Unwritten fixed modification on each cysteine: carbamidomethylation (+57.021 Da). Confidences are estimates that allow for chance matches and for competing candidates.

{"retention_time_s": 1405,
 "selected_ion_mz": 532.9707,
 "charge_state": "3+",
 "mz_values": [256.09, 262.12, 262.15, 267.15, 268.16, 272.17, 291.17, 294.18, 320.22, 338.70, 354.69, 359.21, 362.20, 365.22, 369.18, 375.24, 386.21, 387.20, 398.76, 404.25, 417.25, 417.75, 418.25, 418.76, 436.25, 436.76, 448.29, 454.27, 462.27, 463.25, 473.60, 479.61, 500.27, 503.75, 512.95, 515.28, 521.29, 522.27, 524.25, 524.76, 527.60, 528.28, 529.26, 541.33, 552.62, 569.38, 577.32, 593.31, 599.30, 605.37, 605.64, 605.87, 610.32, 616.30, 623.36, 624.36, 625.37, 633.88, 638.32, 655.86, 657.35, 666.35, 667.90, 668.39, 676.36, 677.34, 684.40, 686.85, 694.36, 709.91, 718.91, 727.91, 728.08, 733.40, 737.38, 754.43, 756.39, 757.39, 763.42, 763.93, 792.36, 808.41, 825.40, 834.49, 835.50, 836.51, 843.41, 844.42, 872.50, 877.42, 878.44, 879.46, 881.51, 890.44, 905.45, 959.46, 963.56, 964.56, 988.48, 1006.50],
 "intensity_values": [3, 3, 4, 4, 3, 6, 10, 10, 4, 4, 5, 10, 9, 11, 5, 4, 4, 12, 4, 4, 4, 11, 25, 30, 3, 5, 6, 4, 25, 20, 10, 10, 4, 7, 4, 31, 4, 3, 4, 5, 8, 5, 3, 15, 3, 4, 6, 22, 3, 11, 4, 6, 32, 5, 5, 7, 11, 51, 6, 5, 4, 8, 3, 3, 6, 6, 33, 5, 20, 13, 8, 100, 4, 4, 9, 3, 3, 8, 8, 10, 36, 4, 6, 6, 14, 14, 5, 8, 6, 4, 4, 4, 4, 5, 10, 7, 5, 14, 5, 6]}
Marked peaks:
- y5, 569.38
- y7(2+), 398.76
- y8(2+), 448.29
- y9(2+), 541.33
- y10(2+), 605.37
- y11(2+), 633.88
- y12(2+), 684.40
- y13(2+), 727.91
- y14(2+), 763.42
- y11-17(2+), 625.37
- y13-18(2+), 718.91
- y14-18(2+), 754.43
Likeliest peptide: AASTGQWVARPLAIR 99%
Formula: C71H117N23O19 | Error: +0.4 ppm | Share of listed intensity explained: 26% | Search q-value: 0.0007 | Species: Myxococcus xanthus | Measured neutral mass: 1595.890 Da | Order not shown by the fragments: A9-R10, P11-R15
Looks chimeric with: VQKGDIDSFFTASGK (3+), giving y3 291.17, y4 362.20, y5 463.25, b5 528.28, y6 610.32, b7 756.39, y7 757.39, y8 844.42

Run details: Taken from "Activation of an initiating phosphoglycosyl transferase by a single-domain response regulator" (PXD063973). Organism: Myxococcus xanthus DK 1622. Conditions of this sample: strain: DK1622 background; material: cells. Proteolysis was carried out with trypsin. The peptide ions were fragmented by HCD; the mass spectrometer was Orbitrap Exploris 480.